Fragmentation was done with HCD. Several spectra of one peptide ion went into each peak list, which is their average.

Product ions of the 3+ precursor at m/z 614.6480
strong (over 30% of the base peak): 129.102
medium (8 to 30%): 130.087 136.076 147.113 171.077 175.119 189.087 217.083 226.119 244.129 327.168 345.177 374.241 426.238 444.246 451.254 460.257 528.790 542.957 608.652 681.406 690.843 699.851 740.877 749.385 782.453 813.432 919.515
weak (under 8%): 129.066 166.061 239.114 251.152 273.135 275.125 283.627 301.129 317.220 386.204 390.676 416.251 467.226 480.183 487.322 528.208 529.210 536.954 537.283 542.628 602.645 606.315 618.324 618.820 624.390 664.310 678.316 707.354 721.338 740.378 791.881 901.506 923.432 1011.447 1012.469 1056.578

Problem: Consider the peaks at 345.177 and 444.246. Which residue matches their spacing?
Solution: The spacing of 99.069 matches valine (V), whose residue mass is 99.068.

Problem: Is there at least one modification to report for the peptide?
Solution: Yes, namely oxidation on Y6.

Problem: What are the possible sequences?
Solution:
1. TDKVYY[Oxidation]HHTGHIGGIK, 0.99

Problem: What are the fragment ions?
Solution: 129.102 y1-H2O+, 130.087 y1-NH3+, 136.076 immonium Y, 147.113 y1+, 189.087 a2+, 217.083 b2+, 239.114 int(HT), 244.129 int(DK), 251.152 int(HI), 275.125 int(HH), 317.220 y3+, 327.168 b3-H2O+, 345.177 b3+, 374.241 y4+, 416.251 a4+, 426.238 b4-H2O+, 444.246 b4+, 451.254 y9-H2O++, 460.257 y9++, 480.183 int(YY[Oxidation]H), 487.322 y5+, 528.790 y10++, 542.628 y14+++, 542.957 y14+++ isotope, 608.652 p-H2O+++, 618.324 y11++, 618.820 y11++ isotope, 624.390 y6+, 678.316 b11++, 681.406 y7+, 690.843 y12-H2O++, 699.851 y12++, 740.378 y13-H2O++, 740.877 y13-NH3++, 749.385 y13++, 782.453 y8+, 791.881 b14++, 813.432 y14++, 901.506 y9-H2O+, 919.515 y9+, 923.432 b7+, 1056.578 y10+